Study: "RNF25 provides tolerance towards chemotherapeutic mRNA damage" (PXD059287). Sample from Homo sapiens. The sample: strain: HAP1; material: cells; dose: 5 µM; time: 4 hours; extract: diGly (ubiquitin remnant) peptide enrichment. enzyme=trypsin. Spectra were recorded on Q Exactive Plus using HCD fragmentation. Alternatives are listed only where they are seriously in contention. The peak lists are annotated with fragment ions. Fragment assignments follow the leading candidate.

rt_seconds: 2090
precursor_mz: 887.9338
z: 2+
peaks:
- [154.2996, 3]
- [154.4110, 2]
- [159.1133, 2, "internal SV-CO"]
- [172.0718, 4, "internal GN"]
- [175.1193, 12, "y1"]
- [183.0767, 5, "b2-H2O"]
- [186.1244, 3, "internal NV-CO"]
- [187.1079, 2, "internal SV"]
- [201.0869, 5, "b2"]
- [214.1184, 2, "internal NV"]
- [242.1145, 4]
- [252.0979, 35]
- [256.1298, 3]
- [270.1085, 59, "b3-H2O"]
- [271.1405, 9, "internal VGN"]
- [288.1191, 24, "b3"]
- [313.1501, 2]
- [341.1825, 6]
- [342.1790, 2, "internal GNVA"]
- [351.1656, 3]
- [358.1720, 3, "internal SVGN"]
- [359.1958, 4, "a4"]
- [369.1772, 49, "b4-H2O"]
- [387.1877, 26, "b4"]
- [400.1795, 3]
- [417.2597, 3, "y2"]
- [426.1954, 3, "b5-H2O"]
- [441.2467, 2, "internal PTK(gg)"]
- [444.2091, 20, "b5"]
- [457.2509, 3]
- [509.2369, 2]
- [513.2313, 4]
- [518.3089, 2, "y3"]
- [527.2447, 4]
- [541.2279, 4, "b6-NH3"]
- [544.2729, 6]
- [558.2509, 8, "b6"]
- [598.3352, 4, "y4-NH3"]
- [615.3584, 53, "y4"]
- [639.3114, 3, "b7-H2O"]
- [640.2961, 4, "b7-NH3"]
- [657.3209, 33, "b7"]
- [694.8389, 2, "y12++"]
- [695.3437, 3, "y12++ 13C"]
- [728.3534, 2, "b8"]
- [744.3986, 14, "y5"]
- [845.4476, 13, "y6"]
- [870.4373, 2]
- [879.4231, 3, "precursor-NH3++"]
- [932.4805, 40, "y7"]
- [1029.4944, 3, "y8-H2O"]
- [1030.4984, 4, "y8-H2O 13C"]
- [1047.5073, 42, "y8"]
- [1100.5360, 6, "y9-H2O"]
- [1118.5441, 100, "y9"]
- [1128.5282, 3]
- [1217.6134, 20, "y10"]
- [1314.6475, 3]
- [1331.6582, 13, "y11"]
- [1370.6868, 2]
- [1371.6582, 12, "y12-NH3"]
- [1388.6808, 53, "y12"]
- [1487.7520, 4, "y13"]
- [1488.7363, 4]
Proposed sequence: (ac)-ASSVGNVADSTEPTK(gg)R, 99%
Precursor error: +2.1 ppm
Explained intensity: 88%
Bond coverage: 14 of 15
Stretches of unproven order: A1-S2